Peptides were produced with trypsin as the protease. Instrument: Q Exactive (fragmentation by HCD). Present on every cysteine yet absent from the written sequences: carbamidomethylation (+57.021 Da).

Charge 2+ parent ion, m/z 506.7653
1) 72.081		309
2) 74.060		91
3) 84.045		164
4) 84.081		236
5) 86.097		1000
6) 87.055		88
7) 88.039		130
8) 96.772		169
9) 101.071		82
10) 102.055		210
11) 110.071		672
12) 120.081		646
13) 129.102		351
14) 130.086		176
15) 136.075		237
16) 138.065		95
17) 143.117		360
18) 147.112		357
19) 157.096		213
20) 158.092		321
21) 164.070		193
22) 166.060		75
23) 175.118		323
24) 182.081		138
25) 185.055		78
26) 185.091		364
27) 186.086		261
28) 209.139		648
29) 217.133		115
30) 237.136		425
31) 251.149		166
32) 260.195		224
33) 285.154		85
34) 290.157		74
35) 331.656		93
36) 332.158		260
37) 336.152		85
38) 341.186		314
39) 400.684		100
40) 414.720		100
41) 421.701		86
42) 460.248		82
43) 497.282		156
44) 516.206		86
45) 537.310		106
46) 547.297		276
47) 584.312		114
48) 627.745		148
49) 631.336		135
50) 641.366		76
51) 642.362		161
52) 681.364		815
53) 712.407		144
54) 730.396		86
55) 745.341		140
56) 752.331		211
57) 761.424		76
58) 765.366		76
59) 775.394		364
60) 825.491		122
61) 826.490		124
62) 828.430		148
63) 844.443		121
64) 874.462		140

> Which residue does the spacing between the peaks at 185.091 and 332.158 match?
The gap equals 147.067 and corresponds to phenylalanine (F), which has a residue mass of 147.068.

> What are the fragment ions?
175.118: y1 +R, 497.282: y4 +PPQ, 584.312: y5 +S, 681.364: y6 +P, 341.186: y6(2+), 828.430: y7 +F, 414.720: y7(2+), 185.091: b2 +SP, 332.158: b3 +F, 158.092: y1-NH3, 157.096: a2, 84.045: Q-NH3 immonium, 101.071: Q immonium, 120.081: F immonium

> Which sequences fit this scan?
SPFPSPPQR, very strong, 99%

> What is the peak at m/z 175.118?
m/z 175.118 is identified as y1, representing the last residue (R), charge 1+.